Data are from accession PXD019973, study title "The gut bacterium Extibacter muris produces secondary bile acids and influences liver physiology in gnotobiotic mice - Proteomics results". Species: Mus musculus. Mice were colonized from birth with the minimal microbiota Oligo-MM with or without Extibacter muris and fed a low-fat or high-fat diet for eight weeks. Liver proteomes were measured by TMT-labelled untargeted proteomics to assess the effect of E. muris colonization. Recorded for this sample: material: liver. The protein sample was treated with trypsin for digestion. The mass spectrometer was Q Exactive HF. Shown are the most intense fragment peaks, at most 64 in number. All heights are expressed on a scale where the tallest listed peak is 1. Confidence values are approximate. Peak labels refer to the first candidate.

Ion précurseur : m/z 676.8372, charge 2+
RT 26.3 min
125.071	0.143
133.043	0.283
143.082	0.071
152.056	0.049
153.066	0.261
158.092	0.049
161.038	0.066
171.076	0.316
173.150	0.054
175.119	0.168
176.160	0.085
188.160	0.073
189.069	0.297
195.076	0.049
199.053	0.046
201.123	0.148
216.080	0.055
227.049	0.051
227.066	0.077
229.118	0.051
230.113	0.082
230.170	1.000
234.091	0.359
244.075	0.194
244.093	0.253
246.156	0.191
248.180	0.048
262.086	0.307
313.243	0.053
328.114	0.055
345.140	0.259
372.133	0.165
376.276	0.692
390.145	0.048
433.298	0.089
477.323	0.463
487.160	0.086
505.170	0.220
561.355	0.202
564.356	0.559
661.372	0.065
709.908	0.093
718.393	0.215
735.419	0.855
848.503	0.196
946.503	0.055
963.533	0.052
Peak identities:
  376.276 y(1)
  477.323 y(2)
  564.356 y(3)
  735.419 y(5)
  848.503 y(6)
  963.533 y(7)
  262.086 b(2)
  390.145 b(3)
  505.170 b(4)
  661.372 y(4)-NH3
  718.393 y(5)-NH3
  946.503 y(7)-NH3
  244.075 b(2)-H2O
  372.133 b(3)-H2O
  487.160 b(4)-H2O
  133.043 a(1)
  234.091 a(2)
  201.123 internal DL-CO
  229.118 internal DL
  230.113 internal TQ
  244.093 internal QD
  345.140 internal TQD
  230.170 whole tag
Match: C(cam)TQDLGNSTK(tmt)
Probability: 0.99
PTMs: carbamidomethylation on C1 and a TMT 6/10/11-plex tag on K10; Molecular formula: C51[13C]4H94N15[15N]O21S; Mass error: -0.5 ppm; Share of listed intensity explained: 71%; Bond coverage: 7 of 9; Protein match: Talin-1 (Tln1, P26039); Location: 1087-1096; Protein's organism: Mus musculus; Residues the ladder does not order: C1-T2, G6-N7